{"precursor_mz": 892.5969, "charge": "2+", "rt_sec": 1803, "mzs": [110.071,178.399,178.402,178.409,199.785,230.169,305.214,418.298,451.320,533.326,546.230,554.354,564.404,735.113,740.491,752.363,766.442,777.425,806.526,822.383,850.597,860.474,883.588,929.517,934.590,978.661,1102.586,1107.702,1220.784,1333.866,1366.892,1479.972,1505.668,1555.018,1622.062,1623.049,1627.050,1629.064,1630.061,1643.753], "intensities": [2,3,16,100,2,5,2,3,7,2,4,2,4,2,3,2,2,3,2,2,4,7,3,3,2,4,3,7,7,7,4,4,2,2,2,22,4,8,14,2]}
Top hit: [TMTpro]-IK[TMTpro]QEIIK[TMTpro]
Chance of being right: 0.99
Competing matches: n/a
Share of listed intensity explained: 21%
Bond coverage: 6 of 6
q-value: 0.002
Protein: Vacuolar protein sorting-associated protein 53 homolog (VPS53, Q5VIR6)
Observed mass: 1783.179 Da
Annotated peaks:
* 1333.87 = b6
* 451.32 = y1
* 1220.78 = b5
* 1107.70 = b4
* 1366.89 = y6
* 564.40 = y2
* 850.60 = b2
* 978.66 = b3
* 418.30 = b1
* 883.59 = p-H2O++
* 305.21 = cleaved tag
* 934.59 = y5
* 806.53 = y4
* 554.35 = b4++

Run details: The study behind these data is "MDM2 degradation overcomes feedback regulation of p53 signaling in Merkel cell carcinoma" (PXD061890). In terms of species, the sample is from Homo sapiens. Proteolysis: trypsin. The measurements used Orbitrap Fusion Lumos as the mass spectrometer and HCD for fragmentation.